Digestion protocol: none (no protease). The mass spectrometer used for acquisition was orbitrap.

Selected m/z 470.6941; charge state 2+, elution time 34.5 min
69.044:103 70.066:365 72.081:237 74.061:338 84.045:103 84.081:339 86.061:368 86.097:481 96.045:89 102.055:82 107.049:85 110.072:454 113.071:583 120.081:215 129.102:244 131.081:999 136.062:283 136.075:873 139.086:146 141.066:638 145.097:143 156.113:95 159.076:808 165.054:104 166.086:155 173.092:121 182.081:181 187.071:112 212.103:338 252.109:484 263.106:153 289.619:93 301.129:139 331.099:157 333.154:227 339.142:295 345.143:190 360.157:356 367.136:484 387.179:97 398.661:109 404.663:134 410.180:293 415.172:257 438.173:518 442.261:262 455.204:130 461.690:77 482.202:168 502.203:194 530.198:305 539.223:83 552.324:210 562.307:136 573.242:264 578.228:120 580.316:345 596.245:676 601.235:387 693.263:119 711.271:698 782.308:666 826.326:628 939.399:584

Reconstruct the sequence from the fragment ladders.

With a charge of 2+, the precursor at m/z 470.6941 amounts to 939.374 Da as a neutral molecule.

y ladder (C-terminus first), start = water + proton (19.018):
y1 182.081: +163.063 = Y
y3 482.202: +300.121 = perhaps H + Y, or N + W (order unknown)
y4 539.223: +57.021 = G
y6 711.271: +172.048 = perhaps D + G (order unknown)
y7 782.308: +71.037 = A
Delta (MH+ - last y): 158.07 = perhaps A + S, or G + T (order unknown)

b-ion ladder, read starting at the N-terminus, from a single proton (1.007):
b2 159.076: +158.069 = perhaps A + S, or G + T (order unknown)
b 345.143: +186.067 = perhaps W, or A + D, or E + G (order unknown)
b 596.245: +251.102 = perhaps H + N (order unknown)
From the last b ion to the whole peptide (MH+, less water): 326.13 = maybe Y + Y

b 345.143 plus y 711.271 differs from the neutral mass plus two protons by 115.03 = D
b 345.143 plus y 539.223 differs from the neutral mass plus two protons by 57.02 = G
b 596.245 plus y 482.202 differs from the neutral mass plus two protons by 137.06 = H
b 596.245 plus y 182.081 differs from the neutral mass plus two protons by 163.06 = Y

Reading, N- to C-terminus: <158.069>ADGGHYY (unresolved stretches are given as masses).

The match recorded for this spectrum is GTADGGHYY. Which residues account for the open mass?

GT accounts for the 158.069 gap (calc. 158.069).
The whole peptide comes to 939.372 Da, against 939.374 measured.

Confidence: 0.99
Marked peaks: immonium T at 74.06, immonium H at 110.07, a2 at 131.08, immonium Y at 136.08, b2-18 at 141.07, b2 at 159.08, y1 at 182.08, b3-18 at 212.10, int GGH at 252.11, b7-18^2+ at 289.62, b4 at 345.14, int DGGH at 367.14, int GGHY at 415.17, precursor-18^2+ at 461.69, y3 at 482.20, y4 at 539.22, b7-18 at 578.23, b7 at 596.25, y6-18 at 693.26, y6 at 711.27, y7 at 782.31